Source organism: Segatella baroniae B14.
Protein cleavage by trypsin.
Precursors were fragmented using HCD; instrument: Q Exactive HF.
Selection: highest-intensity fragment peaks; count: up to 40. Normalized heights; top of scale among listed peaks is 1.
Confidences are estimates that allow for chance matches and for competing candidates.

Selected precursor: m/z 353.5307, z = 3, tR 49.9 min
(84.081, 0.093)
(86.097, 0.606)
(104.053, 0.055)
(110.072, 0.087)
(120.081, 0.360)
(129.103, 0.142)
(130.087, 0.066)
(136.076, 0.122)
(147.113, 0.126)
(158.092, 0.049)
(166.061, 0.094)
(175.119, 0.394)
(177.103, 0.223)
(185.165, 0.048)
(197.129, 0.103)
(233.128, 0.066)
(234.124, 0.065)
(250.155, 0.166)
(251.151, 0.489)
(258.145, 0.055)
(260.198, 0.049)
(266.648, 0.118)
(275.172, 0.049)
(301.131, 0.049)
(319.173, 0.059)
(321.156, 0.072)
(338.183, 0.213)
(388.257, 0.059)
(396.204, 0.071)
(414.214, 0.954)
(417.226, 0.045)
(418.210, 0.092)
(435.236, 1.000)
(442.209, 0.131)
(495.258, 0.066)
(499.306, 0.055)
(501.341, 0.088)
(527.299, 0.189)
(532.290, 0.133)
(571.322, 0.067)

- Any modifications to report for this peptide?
  No modifications to list.

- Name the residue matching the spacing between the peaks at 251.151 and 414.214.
  The gap comes to 163.063. The residue that fits is tyrosine (Y), residue mass 163.063.

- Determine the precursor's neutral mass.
  1057.570 Da, found by subtracting 1.00728 from the m/z and multiplying the difference by 3.

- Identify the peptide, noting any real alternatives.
  IHYLPPYR
Certainty: 99%

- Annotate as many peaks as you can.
  m/z 435.24: y3
m/z 414.21: b3
m/z 86.10: immonium L/I
m/z 251.15: b2
m/z 175.12: y1
m/z 338.18: y2
m/z 527.30: b4
m/z 532.29: y4
m/z 136.08: immonium Y
m/z 266.65: y4++
m/z 418.21: y3-NH3
m/z 110.07: immonium H
m/z 321.16: y2-NH3
m/z 396.20: b3-H2O
m/z 499.31: a4
m/z 301.13: internal-HY
m/z 158.09: y1-NH3
m/z 417.23: y3-H2O

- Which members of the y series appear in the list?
  y1, y2, y3 and y4.

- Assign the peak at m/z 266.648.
  The annotation at m/z 266.648 is y4++, which stands for the last 4 residues (PPYR), charge 2+.

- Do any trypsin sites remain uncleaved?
  No missed cleavages.

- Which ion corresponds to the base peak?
  m/z 435.236 is identified as y3, representing the last 3 residues (PYR), charge 1+.